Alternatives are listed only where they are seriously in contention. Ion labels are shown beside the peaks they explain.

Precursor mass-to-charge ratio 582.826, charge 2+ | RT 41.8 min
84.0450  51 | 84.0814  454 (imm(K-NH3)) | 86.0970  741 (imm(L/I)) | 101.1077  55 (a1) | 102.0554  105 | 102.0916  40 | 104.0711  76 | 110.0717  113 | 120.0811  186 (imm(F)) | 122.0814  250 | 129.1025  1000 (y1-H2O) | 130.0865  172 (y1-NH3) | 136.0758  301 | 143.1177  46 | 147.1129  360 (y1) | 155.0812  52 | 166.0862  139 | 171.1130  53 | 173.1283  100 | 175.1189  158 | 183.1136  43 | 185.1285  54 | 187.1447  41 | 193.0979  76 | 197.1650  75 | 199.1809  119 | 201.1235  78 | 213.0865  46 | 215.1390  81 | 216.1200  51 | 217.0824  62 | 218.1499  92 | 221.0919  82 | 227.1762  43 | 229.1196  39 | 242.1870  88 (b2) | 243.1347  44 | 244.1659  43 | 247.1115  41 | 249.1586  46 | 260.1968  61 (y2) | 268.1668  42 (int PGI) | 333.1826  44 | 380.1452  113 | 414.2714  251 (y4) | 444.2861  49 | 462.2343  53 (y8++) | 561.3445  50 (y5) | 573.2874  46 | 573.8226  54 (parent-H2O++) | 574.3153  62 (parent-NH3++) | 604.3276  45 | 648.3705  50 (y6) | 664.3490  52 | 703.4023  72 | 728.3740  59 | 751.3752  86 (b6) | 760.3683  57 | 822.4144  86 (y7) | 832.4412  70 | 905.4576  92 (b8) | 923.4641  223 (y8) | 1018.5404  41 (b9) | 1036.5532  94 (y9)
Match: KLTC[+71.0371]SFPGIK 0.90
Modifications: propionamide on C4
Monoisotopic mass: 1163.6373 Da
Precursor neutral mass: 1163.637 Da
Stretches of unproven order: P7-G8

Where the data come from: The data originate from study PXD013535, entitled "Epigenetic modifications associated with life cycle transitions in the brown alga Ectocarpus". This sample is of Ectocarpus siliculosus origin. Experimental condition: strain: Ec32; material: histones from isolated nuclei; extract: acid-extracted histones, SDS-PAGE gel band, protease digest. Proteins were cut into peptides with trypsin. The fragmentation method was HCD, and the measurements were made on Q Exactive HF-X.